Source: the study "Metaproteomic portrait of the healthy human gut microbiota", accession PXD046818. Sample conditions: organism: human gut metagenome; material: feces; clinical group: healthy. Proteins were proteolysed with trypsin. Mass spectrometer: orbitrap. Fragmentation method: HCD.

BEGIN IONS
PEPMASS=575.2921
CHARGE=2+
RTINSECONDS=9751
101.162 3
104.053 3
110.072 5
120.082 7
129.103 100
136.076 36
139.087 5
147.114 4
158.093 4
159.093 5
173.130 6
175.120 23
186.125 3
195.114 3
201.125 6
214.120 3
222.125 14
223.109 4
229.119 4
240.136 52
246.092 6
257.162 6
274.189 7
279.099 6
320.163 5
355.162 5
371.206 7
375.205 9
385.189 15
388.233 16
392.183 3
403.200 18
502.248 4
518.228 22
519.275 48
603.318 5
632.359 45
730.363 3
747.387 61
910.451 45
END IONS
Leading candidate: [Gln->pyro-Glu]-QKYDIMNVR [0.99]
Precursor mass error: +4.2 ppm; Cleavages seen: 7 of 8; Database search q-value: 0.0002; Precursor neutral mass: 1148.570 Da; Order taken from the database: Q1-K2
Assigned peaks:
747.387: y6
240.136: b2
519.275: y4
632.359: y5
910.451: y7
136.076: Imm-Y
175.120: y1
518.228: b4
403.200: b3
388.233: y3
385.189: b3-H2O
222.125: b2-H2O
375.205: a3
371.206: y3-NH3
274.189: y2
201.125: int DI-CO
279.099: int YD
246.092: int MN
257.162: y2-NH3
158.093: y1-NH3
502.248: y4-NH3
229.119: int DI
223.109: b2-NH3
214.120: int NV
186.125: int NV-CO
104.053: Imm-M
392.183: int YDI
730.363: y6-NH3